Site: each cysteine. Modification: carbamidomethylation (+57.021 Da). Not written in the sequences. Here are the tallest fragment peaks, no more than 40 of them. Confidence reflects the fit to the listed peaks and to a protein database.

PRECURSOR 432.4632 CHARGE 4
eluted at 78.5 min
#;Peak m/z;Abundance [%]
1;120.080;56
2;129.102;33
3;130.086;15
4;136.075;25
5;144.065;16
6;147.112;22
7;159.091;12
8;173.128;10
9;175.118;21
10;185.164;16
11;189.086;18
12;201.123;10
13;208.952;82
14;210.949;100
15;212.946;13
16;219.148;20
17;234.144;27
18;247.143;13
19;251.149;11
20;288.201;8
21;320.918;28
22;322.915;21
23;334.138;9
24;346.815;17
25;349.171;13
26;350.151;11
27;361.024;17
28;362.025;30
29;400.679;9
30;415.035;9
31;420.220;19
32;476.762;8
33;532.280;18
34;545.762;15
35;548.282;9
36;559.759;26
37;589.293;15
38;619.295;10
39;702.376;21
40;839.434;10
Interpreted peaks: none
Putative peptide: no peptide assigned

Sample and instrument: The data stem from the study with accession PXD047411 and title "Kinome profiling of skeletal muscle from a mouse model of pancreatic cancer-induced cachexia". Sample: Mus musculus. Proteins were subjected to digestion with trypsin. Spectra were acquired by HCD fragmentation; the instrument was Q Exactive HF.